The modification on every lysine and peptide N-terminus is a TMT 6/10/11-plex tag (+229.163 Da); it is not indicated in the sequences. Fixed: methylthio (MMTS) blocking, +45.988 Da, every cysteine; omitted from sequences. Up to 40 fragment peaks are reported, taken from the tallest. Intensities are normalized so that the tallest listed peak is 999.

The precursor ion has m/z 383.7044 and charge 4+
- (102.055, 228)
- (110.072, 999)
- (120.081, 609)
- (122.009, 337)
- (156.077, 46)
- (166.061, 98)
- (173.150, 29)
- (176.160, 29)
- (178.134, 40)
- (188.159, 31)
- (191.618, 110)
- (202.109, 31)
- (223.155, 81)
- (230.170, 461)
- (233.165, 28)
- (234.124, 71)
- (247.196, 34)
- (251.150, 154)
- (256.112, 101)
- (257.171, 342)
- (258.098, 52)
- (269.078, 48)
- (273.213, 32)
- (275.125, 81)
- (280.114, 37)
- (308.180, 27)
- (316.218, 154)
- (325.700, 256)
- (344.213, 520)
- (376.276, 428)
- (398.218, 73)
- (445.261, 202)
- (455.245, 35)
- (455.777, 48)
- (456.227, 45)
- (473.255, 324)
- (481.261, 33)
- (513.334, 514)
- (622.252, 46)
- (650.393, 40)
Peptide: NECFLHHK
Assignment confidence: almost certain
Alternative assignments: none found
Mods: only the fixed ones; Calculated mass: 1530.7841 Da; Precursor error: +2.9 ppm; Matched intensity: 82%; Organism: Oryctolagus cuniculus; Precursor neutral mass: 1530.788 Da
Explained peaks:
102.055,imm E
110.072,imm H
120.081,imm F
223.155,internal LH-CO
230.170,whole tag
251.150,internal LH
257.171,y2++
275.125,internal HH
316.218,a1
325.700,y3++
344.213,b1
376.276,y1
398.218,internal FLH
445.261,a2
455.245,b2-H2O
455.777,y5++
456.227,b2-NH3
473.255,b2
513.334,y2
622.252,b3
650.393,y3

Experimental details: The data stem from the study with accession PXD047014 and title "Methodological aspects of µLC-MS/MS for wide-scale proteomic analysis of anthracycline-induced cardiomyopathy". The origin of the sample is Oryctolagus cuniculus. LV myocardium lysed in SDC/urea, TCEP/MMTS, acetone precipitation, Lys-C/trypsin digestion, TMT 10-plex labelling and pooling, high-pH reversed-phase fractionation, microflow (HALO C18, 1 mm) or nanoflow LC on Q Exactive Plus, positive mode MS2. Conditions of this sample: strain: New Zealand White; material: left ventricular myocardium; tmt channels: daunorubicin-treated and saline control, 3 animals each. The digest was prepared with trypsin. Fragmentation | HCD.